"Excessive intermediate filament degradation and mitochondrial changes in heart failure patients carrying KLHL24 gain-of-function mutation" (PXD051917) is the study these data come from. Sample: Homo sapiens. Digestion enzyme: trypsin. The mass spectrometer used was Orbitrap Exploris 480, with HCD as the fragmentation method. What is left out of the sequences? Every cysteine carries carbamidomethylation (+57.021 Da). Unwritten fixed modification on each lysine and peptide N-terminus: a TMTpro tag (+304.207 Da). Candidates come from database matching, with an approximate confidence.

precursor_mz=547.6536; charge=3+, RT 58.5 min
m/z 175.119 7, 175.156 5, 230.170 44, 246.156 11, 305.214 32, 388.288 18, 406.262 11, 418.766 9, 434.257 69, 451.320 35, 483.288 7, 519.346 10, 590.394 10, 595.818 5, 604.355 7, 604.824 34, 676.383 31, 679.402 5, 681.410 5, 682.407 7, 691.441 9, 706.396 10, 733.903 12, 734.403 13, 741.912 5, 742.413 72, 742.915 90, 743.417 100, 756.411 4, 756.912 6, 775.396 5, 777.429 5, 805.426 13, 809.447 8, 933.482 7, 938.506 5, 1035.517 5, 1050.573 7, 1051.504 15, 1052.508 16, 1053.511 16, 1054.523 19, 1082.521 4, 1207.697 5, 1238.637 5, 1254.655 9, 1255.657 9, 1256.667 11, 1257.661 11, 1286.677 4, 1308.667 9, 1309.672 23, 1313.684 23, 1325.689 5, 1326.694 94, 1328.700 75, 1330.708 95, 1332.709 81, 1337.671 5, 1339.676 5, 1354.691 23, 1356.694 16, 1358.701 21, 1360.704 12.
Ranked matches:
  ELEEQTRK 99%
PTMs: only the fixed ones | Molecular formula: C58[13C]14H123N15[15N]4O23 | Monoisotopic mass: 1639.9390 Da | Mass error: -0.0 ppm | Explained intensity: 20% | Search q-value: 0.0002 | From protein: Radixin (RDX, P35241) | Residues: 364-371 | Species: Homo sapiens | Observed mass: 1639.939 Da | Residues whose order the peaks leave open: L2-E3, T6-R7
What each peak is:
451.320 y1
418.766 y4^2+
483.288 y5^2+
1207.697 y7
604.355 y7^2+
434.257 b1
676.383 b3
805.426 b4
933.482 b5
595.818 b7^2+
590.394 y2-17
691.441 y3-17
406.262 a1
519.346 a2
777.429 a4
305.214 cleaved tag